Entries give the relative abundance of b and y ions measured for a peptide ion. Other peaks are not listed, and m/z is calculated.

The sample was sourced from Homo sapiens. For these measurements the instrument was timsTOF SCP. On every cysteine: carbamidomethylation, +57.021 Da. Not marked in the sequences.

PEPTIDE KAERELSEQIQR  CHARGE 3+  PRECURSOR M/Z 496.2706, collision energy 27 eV
- 303.178 , 517 (y2+)
- 407.725 , 283 (b7++)
- 416.262 , 476 (y3+)
- 485.283 , 655 (b4+)
- 536.275 , 662 (b9++)
- 544.320 , 455 (y4+)
- 614.326 , 559 (b5+)
- 644.336 , 517 (y10++)
- 673.363 , 683 (y5+)
- 679.855 , 1000 (y11++)
- 727.410 , 421 (b6+)
- 760.395 , 248 (y6+)
- 814.442 , 414 (b7+)
- 943.484 , 290 (b8+)
- 1002.521 , 559 (y8+)

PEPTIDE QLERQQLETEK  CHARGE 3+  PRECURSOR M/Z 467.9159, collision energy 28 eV
- 242.150 , 133 (b2+)
- 276.155 , 259 (y2+)
- 328.180 , 173 (b5++)
- 371.193 , 177 (b3+)
- 377.203 , 726 (y3+)
- 392.209 , 187 (b6++)
- 448.751 , 199 (b7++)
- 506.246 , 1000 (y4+)
- 513.272 , 190 (b8++)
- 516.278 , 366 (y8++)
- 527.294 , 304 (b4+)
- 563.796 , 170 (b9++)
- 580.799 , 563 (y9++)
- 619.330 , 434 (y5+)
- 628.318 , 153 (b10++)
- 637.341 , 541 (y10++)
- 655.352 , 796 (b5+)
- 747.388 , 167 (y6+)
- 783.411 , 99 (b6+)
- 896.495 , 94 (b7+)
- 1025.537 , 90 (b8+)

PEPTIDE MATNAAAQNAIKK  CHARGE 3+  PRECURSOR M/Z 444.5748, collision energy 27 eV
- 275.208 , 734 (y2+)
- 386.737 , 83 (y7++)
- 388.292 , 1000 (y3+)
- 418.175 , 211 (b4+)
- 422.256 , 908 (y8++)
- 459.329 , 789 (y4+)
- 489.213 , 661 (b5+)
- 573.372 , 661 (y5+)
- 631.287 , 587 (b7+)
- 701.430 , 459 (y6+)
- 759.345 , 651 (b8+)
- 772.468 , 523 (y7+)
- 843.505 , 899 (y8+)
- 914.542 , 560 (y9+)
- 1028.585 , 807 (y10+)

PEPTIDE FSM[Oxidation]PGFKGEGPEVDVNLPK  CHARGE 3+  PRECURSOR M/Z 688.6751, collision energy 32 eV
- 244.166 , 680 (y2+)
- 382.143 , 585 (b3+)
- 471.293 , 428 (y4+)
- 499.226 , 742 (b9++)
- 505.779 , 503 (y9++)
- 534.290 , 326 (y10++)
- 570.361 , 313 (y5+)
- 640.784 , 640 (b12++)
- 685.388 , 544 (y6+)
- 690.319 , 749 (b13++)
- 747.832 , 830 (b14++)
- 764.904 , 619 (y14++)
- 784.456 , 755 (y7+)
- 793.415 , 564 (y15++)
- 811.381 , 354 (b7+)
- 841.941 , 1000 (y16++)
- 958.975 , 456 (y18++)
- 959.456 , 449 (b18++)
- 997.445 , 361 (b9+)
- 1253.637 , 333 (y12+)

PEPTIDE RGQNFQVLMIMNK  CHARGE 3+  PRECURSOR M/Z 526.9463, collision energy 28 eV
- 261.156 , 116 (y2+)
- 302.154 , 275 (b5++)
- 342.188 , 134 (b3+)
- 366.183 , 303 (b6++)
- 392.196 , 249 (y3+)
- 415.717 , 204 (b7++)
- 424.740 , 128 (y7++)
- 456.231 , 1000 (b4+)
- 472.259 , 144 (b8++)
- 505.280 , 376 (y4+)
- 603.300 , 259 (b5+)
- 636.321 , 469 (y5+)
- 731.358 , 519 (b6+)
- 749.405 , 187 (y6+)
- 830.427 , 146 (b7+)
- 848.473 , 303 (y7+)
- 943.511 , 149 (b8+)
- 976.532 , 119 (y8+)
- 1074.551 , 106 (b9+)

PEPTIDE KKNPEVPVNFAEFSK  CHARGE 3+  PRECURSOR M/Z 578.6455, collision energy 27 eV
- 299.171 , 465 (b5++)
- 348.706 , 316 (b6++)
- 371.240 , 401 (b3+)
- 397.232 , 436 (b7++)
- 421.706 , 302 (y7++)
- 446.766 , 461 (b8++)
- 468.293 , 230 (b4+)
- 503.788 , 252 (b9++)
- 510.256 , 298 (y4+)
- 519.766 , 1000 (y9++)
- 581.293 , 316 (y5+)
- 597.336 , 174 (b5+)
- 612.840 , 358 (b11++)
- 682.348 , 482 (y12++)
- 696.404 , 294 (b6+)
- 728.361 , 302 (y6+)
- 842.404 , 230 (y7+)
- 892.525 , 124 (b8+)
- 941.473 , 465 (y8+)
- 1038.526 , 35 (y9+)

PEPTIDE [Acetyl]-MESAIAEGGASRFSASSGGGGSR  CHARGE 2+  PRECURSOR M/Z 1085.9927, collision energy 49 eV
- 376.194 , 648 (y4+)
- 461.170 , 1000 (b4+)
- 490.237 , 578 (y6+)
- 574.254 , 617 (b5+)
- 822.370 , 461 (y10+)

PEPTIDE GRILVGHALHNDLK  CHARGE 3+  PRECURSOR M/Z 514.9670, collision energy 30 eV
- 260.197 , 650 (y2+)
- 298.698 , 951 (b6++)
- 367.227 , 596 (b7++)
- 402.746 , 744 (b8++)
- 440.298 , 399 (b4+)
- 474.257 , 739 (y8++)
- 527.817 , 409 (b10++)
- 539.366 , 360 (b5+)
- 584.839 , 906 (b11++)
- 596.388 , 453 (b6+)
- 626.326 , 330 (y5+)
- 642.352 , 1000 (b12++)
- 739.410 , 448 (y6+)
- 804.484 , 261 (b8+)
- 810.447 , 443 (y7+)
- 947.506 , 172 (y8+)
- 1103.596 , 123 (y10+)

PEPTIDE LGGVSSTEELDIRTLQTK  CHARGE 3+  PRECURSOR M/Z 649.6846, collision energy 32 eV
- 376.219 , 481 (y3+)
- 414.235 , 583 (b5+)
- 430.272 , 917 (y7++)
- 590.351 , 537 (y5+)
- 673.370 , 500 (y11++)
- 723.894 , 944 (y12++)
- 746.452 , 611 (y6+)
- 767.410 , 815 (y13++)
- 810.926 , 1000 (y14++)
- 888.971 , 333 (y16++)
- 917.481 , 556 (y17++)
- 974.563 , 444 (y8+)

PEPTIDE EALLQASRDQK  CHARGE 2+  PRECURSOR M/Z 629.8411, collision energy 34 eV
- 275.171 , 302 (y2+)
- 314.171 , 792 (b3+)
- 390.198 , 205 (y3+)
- 427.255 , 500 (b4+)
- 546.299 , 81 (y4+)
- 555.314 , 91 (b5+)
- 626.351 , 157 (b6+)
- 633.331 , 481 (y5+)
- 704.369 , 965 (y6+)
- 713.383 , 93 (b7+)
- 832.427 , 1000 (y7+)
- 869.484 , 229 (b8+)
- 945.511 , 329 (y8+)
- 984.511 , 206 (b9+)
- 1058.595 , 89 (y9+)
- 1112.569 , 66 (b10+)
- 1129.632 , 72 (y10+)

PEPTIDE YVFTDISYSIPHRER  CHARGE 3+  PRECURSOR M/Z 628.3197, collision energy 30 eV
- 263.139 , 451 (b2+)
- 347.691 , 607 (y5++)
- 410.207 , 491 (b3+)
- 572.797 , 515 (y9++)
- 629.339 , 1000 (y10++)
- 686.852 , 468 (y11++)
- 737.376 , 717 (y12++)
- 810.910 , 416 (y13++)

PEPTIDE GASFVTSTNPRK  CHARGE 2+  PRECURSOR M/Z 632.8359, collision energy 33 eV
- 363.166 , 573 (b4+)
- 400.267 , 1000 (y3+)
- 462.235 , 581 (b5+)
- 514.310 , 359 (y4+)
- 615.357 , 632 (y5+)
- 650.314 , 265 (b7+)
- 702.389 , 727 (y6+)
- 803.437 , 598 (y7+)
- 902.505 , 624 (y8+)
- 1049.574 , 444 (y9+)
- 1136.606 , 359 (y10+)

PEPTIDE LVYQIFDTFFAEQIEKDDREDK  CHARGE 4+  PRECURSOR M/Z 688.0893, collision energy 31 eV
- 213.160 , 790 (b2+)
- 376.223 , 881 (b3+)
- 391.182 , 986 (y3+)
- 504.282 , 665 (b4+)
- 517.741 , 881 (y8++)
- 547.283 , 727 (y4+)
- 574.283 , 811 (y9++)
- 617.366 , 1000 (b5+)
- 662.310 , 455 (y5+)
- 738.352 , 839 (y12++)
- 811.886 , 769 (y13++)
- 879.461 , 175 (b7+)
- 885.421 , 818 (y14++)
- 905.432 , 769 (y7+)
- 935.945 , 482 (y15++)
- 980.509 , 350 (b8+)
- 993.458 , 566 (y16++)
- 1034.475 , 308 (y8+)
- 1123.534 , 686 (y18++)

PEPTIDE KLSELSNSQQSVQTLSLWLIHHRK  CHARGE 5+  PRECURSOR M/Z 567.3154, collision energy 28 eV
- 303.214 , 416 (y2+)
- 402.254 , 1000 (y6++)
- 430.230 , 927 (b8++)
- 458.261 , 671 (b4+)
- 494.259 , 737 (b9++)
- 495.293 , 401 (y7++)
- 571.345 , 876 (b5+)
- 577.332 , 212 (y4+)
- 595.351 , 540 (y9++)
- 651.893 , 803 (y10++)
- 658.377 , 671 (b6+)
- 690.416 , 212 (y5+)
- 702.417 , 460 (y11++)
- 766.446 , 657 (y12++)
- 772.420 , 423 (b7+)
- 859.452 , 584 (b8+)
- 859.497 , 467 (y14++)
- 987.555 , 525 (y16++)
- 989.579 , 423 (y7+)